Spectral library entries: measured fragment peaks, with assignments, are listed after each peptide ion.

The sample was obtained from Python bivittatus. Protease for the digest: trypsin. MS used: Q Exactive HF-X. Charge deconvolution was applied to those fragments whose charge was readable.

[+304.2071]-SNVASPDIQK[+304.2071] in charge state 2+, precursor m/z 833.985
- 230.170, 0.14
- 232.177, 0.04
- 233.180, 0.08
- 305.214, 0.11 (cleaved tag)
- 388.288, 0.05
- 392.246, 0.09 (b1)
- 451.320, 0.24 (y1)
- 467.695, 0.04
- 506.290, 0.15 (b2)
- 541.230, 0.03
- 562.352, 0.04 (y2-NH3)
- 577.363, 0.12 (a3)
- 579.379, 0.14 (y2)
- 605.358, 0.22 (b3)
- 676.395, 0.28 (b4)
- 692.463, 0.21 (y3)
- 735.432, 0.04 (a5)
- 745.414, 0.07 (b5-H2O)
- 763.427, 0.32 (b5)
- 770.437, 0.04
- 824.979, 0.04 (precursor-H2O(2+))
- 904.542, 0.39 (y5)
- 975.506, 0.20 (b7)
- 991.574, 0.19 (y6)
- 1062.611, 0.14 (y7)
- 1088.591, 0.08 (b8)
- 1161.680, 0.03 (y8)
- 1216.649, 0.07 (b9)
- 1275.728, 0.03 (y9)
- 1362.752, 0.03
- 1437.797, 0.04
- 1488.806, 0.05
- 1492.818, 0.09
- 1505.684, 0.03
- 1505.823, 0.33
- 1509.697, 0.09
- 1510.839, 0.47
- 1649.939, 0.07
- 1666.834, 0.08
- 1666.961, 1.00 (precursor)
Confidence: firm